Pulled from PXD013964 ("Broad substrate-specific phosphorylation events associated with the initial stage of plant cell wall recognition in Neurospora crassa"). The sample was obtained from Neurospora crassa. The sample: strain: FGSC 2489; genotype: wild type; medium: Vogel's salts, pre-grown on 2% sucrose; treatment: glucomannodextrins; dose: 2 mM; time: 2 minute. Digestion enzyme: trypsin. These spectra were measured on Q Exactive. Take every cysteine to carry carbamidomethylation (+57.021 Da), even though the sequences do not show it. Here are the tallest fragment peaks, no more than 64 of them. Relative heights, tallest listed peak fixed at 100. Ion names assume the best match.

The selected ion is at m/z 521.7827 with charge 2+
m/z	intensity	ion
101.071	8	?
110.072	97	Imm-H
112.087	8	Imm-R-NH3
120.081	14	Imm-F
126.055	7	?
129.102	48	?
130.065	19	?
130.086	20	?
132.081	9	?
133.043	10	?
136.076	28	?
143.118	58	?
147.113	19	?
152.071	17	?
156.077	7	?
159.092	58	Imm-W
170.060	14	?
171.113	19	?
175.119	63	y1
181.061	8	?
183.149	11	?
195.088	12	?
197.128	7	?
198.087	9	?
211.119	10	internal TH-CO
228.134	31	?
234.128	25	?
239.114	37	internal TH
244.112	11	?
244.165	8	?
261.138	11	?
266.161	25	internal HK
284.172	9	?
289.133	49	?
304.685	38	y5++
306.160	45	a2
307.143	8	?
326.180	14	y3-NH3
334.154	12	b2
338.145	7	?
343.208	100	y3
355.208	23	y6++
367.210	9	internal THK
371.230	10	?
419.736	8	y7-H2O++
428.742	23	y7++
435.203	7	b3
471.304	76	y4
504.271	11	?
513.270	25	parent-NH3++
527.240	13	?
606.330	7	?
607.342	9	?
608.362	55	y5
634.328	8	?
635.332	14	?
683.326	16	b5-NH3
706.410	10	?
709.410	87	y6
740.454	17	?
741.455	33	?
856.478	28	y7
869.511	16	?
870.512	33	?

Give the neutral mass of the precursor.
Multiplying (m/z − 1.00728) by 2 gives a neutral mass of 1041.551 Da.

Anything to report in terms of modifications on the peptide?
Negative.

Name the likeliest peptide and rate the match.
WFTHKPAR (confidence 0.99)